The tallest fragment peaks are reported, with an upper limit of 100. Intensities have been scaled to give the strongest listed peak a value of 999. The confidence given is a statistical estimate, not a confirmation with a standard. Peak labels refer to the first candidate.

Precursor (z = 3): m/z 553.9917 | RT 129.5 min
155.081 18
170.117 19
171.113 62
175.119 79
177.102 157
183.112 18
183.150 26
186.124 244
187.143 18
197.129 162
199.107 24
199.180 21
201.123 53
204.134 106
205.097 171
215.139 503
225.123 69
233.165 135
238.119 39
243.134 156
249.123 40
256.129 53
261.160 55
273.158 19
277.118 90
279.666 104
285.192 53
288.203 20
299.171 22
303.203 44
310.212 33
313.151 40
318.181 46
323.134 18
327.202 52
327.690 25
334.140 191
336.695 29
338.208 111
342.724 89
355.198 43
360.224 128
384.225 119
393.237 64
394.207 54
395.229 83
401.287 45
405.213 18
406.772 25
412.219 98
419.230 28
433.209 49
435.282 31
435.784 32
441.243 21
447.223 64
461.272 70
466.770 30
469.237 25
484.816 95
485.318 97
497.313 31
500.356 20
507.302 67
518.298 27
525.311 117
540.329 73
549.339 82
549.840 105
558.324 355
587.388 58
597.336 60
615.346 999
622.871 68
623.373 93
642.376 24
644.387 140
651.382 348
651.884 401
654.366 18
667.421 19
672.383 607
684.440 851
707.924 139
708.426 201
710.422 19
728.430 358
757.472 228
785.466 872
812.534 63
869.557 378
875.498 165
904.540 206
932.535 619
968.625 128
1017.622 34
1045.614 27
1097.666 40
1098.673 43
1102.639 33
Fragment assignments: 204.134 -> y2 +GK; 303.203 -> y3 +V; 360.224 -> y4 +G; 461.272 -> y5 +T; 558.324 -> y6 +P; 279.666 -> y6++; 615.346 -> y7 +G; 728.430 -> y8 +L; 875.498 -> y9 +F; 525.311 -> b5; 672.383 -> b6 +F; 336.695 -> b6++; 785.466 -> b7 +L; 393.237 -> b7++; 932.535 -> b8 +F; 466.770 -> b8++; 1045.614 -> b9 +L; 1102.639 -> b10 +G; 186.124 -> y2-H2O; 285.192 -> y3-H2O; 597.336 -> y7-H2O; 299.171 -> y7-H2O++; 710.422 -> y8-H2O; 175.119 -> b3-H2O++; 507.302 -> b5-H2O; 654.366 -> b6-H2O; 327.690 -> b6-H2O++; 644.387 -> a6; 757.472 -> a7; 904.540 -> a8; 1017.622 -> a9; 155.081 -> internal-GP; 171.113 -> internal-LG; 199.107 -> internal-PT; 233.165 -> internal-FL-CO; 238.119 -> internal-GPT-H2O; 256.129 -> internal-GPT; 261.160 -> internal-FL; 313.151 -> internal-GPTG; 318.181 -> internal-FLG; 355.198 -> internal-PTGV; 412.219 -> internal-PTGVG; 419.230 -> internal-IASF
Possible peptides:
1. RPIASFLFLGPTGVGK [99%]
Elemental formula: C79H126N20O19
Calculated monoisotopic mass: 1658.9508 Da
Mass error: +1.5 ppm
Bonds covered: 10 of 15
Protein: Chaperone protein ClpB (clpB, O67588)
Species: Aquifex aeolicus
Neutral mass: 1658.953 Da
Residues the ladder does not order: R1-S5, G15-K16
Probably mixed in: ELLGFEVGKPSVLLR/3 at m/z 552.99, with 243.134 -> b2; 288.203 -> y2; 401.287 -> y3; 500.356 -> y4; 587.388 -> y5; 684.440 -> y6; 812.534 -> y7; 869.557 -> y8; 968.625 -> y9; 1097.666 -> y10

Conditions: The sample under study is from Aquifex aeolicus. Sample details: strain: VF5; material: cells; medium: SME mineral medium with thiosulfate under H2/CO2; time: late exponential phase; extract: total protein extract (5% SDS), S-Trap digestion. Digestion: trypsin. The mass spectrometer used was Q Exactive, with HCD as the fragmentation method.